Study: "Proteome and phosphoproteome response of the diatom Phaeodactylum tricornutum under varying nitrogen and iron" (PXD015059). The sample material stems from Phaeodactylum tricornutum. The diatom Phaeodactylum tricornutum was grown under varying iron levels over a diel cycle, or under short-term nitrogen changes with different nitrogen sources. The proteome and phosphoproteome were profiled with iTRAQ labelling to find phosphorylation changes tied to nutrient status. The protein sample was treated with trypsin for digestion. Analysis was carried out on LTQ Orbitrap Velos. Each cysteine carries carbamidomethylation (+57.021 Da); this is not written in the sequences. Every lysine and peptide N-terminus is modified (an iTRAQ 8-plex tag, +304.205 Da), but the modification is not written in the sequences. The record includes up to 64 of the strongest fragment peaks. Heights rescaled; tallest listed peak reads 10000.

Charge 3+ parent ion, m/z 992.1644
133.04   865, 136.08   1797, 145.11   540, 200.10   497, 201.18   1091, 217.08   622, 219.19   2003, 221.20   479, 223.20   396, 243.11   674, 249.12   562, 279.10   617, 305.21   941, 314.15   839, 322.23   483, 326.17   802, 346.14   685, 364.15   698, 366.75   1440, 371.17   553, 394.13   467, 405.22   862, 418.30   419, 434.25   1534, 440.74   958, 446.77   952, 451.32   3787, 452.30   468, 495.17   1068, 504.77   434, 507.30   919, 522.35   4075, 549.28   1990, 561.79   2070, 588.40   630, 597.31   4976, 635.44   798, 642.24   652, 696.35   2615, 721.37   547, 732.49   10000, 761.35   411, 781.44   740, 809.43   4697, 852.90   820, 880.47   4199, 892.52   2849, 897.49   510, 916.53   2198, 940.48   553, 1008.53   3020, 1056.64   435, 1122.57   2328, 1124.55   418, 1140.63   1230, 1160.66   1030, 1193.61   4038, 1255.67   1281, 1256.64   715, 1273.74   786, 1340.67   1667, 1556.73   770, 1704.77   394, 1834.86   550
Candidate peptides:
  EDFLAQNAFTDYDFTCPLAK - very high, 99%
Elemental formula: C121[13C]14H200N30[15N]2O41S | Precursor error: +1.1 ppm | Matched intensity: 68% | Bond coverage: 16 of 19 | Protein match: H(+)-transporting two-sector ATPase (PTTT1_LOCUS9686, A0A8J9X105) | Taxon: Phaeodactylum tricornutum | Observed mass: 2973.471 Da | Residues whose order the peaks leave open: T10-Y12, F14-T15
Ions assigned: 133.04 Imm-C(cam), 136.08 Imm-Y, 200.10 internal AQ, 217.08 internal TD, 243.11 internal QN, 249.12 internal FT, 279.10 internal DY, 305.21 cleaved tag, 314.15 internal AQN, 366.75 y4 2+, 371.17 internal CPL, 434.25 b1, 446.77 y5 2+, 451.32 y1, 495.17 internal TDYD, 522.35 y2, 549.28 b2, 635.44 y3, 696.35 b3, 732.49 y4, 781.44 a4, 809.43 b4, 880.47 b5, 892.52 y5, 1008.53 b6, 1122.57 b7, 1140.63 y7, 1193.61 b8, 1255.67 y8, 1340.67 b9, 1834.86 b13